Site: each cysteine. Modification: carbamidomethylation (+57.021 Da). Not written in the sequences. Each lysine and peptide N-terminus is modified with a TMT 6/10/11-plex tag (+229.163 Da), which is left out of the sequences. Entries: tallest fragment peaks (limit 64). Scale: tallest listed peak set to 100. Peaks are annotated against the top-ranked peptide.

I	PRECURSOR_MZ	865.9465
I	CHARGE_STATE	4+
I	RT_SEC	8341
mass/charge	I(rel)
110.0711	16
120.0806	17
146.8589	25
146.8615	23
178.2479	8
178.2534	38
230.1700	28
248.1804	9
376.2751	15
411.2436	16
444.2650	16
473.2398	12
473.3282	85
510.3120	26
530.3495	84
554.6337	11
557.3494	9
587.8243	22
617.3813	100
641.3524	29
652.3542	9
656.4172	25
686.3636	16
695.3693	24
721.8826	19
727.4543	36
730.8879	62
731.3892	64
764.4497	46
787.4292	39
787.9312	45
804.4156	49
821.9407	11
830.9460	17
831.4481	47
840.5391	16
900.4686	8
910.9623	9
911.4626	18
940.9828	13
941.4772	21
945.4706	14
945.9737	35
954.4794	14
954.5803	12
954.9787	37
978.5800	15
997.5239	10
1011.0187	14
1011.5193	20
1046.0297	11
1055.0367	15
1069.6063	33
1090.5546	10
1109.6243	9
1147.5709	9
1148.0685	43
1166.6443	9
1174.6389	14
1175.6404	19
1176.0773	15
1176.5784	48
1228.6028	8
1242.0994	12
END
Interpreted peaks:
m/z 120.0806: F immonium
m/z 230.1700: intact tag
m/z 376.2751: y1
m/z 473.3282: y2
m/z 530.3495: y3
m/z 587.8243: b8^2
m/z 617.3813: y4
m/z 641.3524: y10^2
m/z 652.3542: b9^2
m/z 731.3892: b11^2
m/z 764.4497: y5
m/z 787.9312: b12^2
m/z 831.4481: b13^2
m/z 900.4686: y15^2
m/z 911.4626: b14^2
m/z 945.9737: b15-H2O^2
m/z 954.9787: b15^2
m/z 978.5800: y7
m/z 1011.5193: b16^2
m/z 1046.0297: b17-H2O^2
m/z 1055.0367: b17^2
m/z 1090.5546: b18^2
m/z 1109.6243: y8
m/z 1148.0685: b19^2
m/z 1166.6443: y9
m/z 1174.6389: b8
m/z 1175.6404: b8 M+1
m/z 1176.5784: b20^2
m/z 1242.0994: b21^2
Shortlist:
1. YRLPSNVDQ[Deamidated]SALSCSLSADGMLTFSGPK - moderate
2. YRLPSN[Deamidated]VDQSALSCSLSADGMLTFSGPK - very weak
The doubt is over which residue is modified.
Neutral mass: 3459.757 Da

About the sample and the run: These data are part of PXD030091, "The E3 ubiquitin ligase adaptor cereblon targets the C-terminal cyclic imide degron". The study's record names Homo sapiens and Bos taurus. Sample details: material: eye lens; extract: tryptic peptides, high-pH reversed-phase fraction; fraction: 4. Protein digestion was performed with trypsin. The instrument in this experiment was Orbitrap Fusion Lumos; ions were fragmented by HCD.